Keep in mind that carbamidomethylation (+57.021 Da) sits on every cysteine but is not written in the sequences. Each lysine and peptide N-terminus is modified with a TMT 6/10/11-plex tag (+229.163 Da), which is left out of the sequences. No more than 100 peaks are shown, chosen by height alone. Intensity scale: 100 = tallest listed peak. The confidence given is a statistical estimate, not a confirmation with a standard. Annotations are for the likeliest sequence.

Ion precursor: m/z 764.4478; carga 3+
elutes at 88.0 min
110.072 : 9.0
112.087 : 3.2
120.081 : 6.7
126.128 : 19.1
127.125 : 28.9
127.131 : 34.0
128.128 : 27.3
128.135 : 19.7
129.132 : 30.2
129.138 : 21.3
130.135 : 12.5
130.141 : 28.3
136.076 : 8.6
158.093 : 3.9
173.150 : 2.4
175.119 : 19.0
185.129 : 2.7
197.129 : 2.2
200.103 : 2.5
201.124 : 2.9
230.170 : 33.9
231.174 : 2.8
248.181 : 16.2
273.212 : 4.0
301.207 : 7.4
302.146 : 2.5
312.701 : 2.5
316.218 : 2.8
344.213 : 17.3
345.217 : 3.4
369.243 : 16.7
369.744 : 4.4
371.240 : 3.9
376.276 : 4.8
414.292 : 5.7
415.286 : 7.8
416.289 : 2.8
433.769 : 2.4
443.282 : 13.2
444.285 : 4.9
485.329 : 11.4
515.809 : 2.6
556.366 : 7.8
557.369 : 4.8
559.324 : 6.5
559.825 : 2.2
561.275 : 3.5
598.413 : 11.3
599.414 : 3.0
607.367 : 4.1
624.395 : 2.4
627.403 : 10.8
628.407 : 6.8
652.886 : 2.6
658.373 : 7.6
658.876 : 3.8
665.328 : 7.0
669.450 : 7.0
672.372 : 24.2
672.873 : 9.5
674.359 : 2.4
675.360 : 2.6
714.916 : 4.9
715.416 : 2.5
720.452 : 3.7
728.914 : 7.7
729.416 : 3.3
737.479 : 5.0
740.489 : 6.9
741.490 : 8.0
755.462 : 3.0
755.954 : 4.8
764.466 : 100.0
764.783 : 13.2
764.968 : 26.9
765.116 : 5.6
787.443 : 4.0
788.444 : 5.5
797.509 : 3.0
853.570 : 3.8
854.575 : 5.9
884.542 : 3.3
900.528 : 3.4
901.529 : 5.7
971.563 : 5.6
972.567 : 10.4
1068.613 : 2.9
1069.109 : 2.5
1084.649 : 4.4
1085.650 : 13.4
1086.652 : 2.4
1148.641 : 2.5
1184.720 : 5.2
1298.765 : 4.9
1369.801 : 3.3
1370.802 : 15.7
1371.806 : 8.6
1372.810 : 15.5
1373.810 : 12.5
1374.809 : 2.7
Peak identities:
- y1 +R, 175.12
- y3 +PV, 371.24
- y5 +PR, 624.40
- y5^2+, 312.70
- y6 +L, 737.48
- y6^2+, 369.24
- b1 +A, 301.21
- b2 +I, 414.29
- b3 +A, 485.33
- b4 +I, 598.41
- b5 +A, 669.45
- b6 +Q, 797.51
- b7 +S, 884.54
- y1-17, 158.09
- y5-17, 607.37
- y6-17, 720.45
- y10-17, 1148.64
- a1, 273.21
- immonium R-17, 112.09
- intact tag, 230.17
- reporter ion, 126.13
- reporter ion, 127.13
- reporter ion, 127.13
- reporter ion, 128.13
- reporter ion, 128.14
- reporter ion, 129.13
- reporter ion, 129.14
- reporter ion, 130.14
- reporter ion, 130.14
- intact tag isotope, 231.17
- y6^2+ isotope, 369.74
- b4 isotope, 599.41
Interpretation: AIAIAQSLEAELDLPRPVR
Assignment confidence: 99%
Modifications: only the fixed ones; Molecular formula: C99[13C]4H176N27[15N]O30; Precursor error: +0.2 ppm; Organism: Synechococcus elongatus; Residues whose order the peaks leave open: L8-D13, P15-R16, P17-V18

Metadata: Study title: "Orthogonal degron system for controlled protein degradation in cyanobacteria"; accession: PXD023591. The sample was obtained from Synechococcus elongatus PCC 7942 = FACHB-805. Proteolysis was carried out with trypsin.